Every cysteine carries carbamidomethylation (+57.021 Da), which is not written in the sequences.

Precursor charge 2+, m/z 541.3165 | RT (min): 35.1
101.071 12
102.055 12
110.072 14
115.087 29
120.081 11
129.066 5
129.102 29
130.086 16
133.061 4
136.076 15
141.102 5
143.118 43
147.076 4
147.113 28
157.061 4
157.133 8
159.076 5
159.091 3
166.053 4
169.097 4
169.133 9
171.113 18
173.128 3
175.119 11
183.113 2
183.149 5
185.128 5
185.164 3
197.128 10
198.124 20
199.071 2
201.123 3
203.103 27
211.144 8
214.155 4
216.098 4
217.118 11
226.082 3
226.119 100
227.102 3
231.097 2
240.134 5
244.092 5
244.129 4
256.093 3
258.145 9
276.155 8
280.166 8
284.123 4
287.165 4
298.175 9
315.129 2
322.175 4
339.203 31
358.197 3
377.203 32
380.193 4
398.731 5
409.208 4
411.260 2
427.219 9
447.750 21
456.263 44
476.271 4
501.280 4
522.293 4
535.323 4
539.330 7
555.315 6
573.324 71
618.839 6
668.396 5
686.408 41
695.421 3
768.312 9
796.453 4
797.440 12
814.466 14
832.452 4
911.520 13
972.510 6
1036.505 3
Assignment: VAPQLPVTEK
Certainty: almost certain
Modified residues: none
Precursor mass error: +0.5 ppm
Explained intensity: 75%
Backbone bonds with an ion: 8 of 9
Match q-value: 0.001
Source protein: NAD(P)H-quinone oxidoreductase subunit K (ndhK, Q31P08)
Measured neutral mass: 1080.618 Da
Cleavage: one end was not made by the enzyme
Order not fixed by the main ion series: V1-A2
Ion assignments: internal PQ 226.119, y5 573.324, y8 2+ 456.263, a2 143.118, y6 686.408, y3 377.203, internal PQL 339.203, y1-H2O 129.102, y1 147.113, internal TE-CO 203.103, y8-NH3 2+ 447.750, internal PQ-CO 198.124, b2 171.113, y1-NH3 130.086, y7 814.466, y8 911.520, y7-NH3 797.440, imm(E) 102.055, imm(Q) 101.071, internal PV 197.128, internal PV-CO 169.133, y2-H2O 258.145, internal PVT 298.175, internal PVTE 427.219, y2 276.155, internal LP 211.144, internal PVT-H2O 280.166, y5-H2O 555.315, internal AP-CO 141.102, y6-H2O 668.396, internal LP-CO 183.149, y7-H2O 2+ 398.731, internal AP 169.097, internal PQLPV 535.323, y5 2+ 287.165, y7-H2O 796.453, y4 476.271, internal VT 201.123, internal VT-CO 173.128, internal LPVT 411.260, internal TE 231.097, internal VT-H2O 183.113

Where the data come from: The biological material was derived from Synechococcus elongatus PCC 7942 = FACHB-805. Sample details: strain: PCC 7942; material: isolated thylakoid membranes; genotype: wild type; medium: BG11; treatment: growth light (40 µmol photons m-2 s-1); time: 14 days. The protein sample was treated with trypsin for digestion. Run on Q Exactive.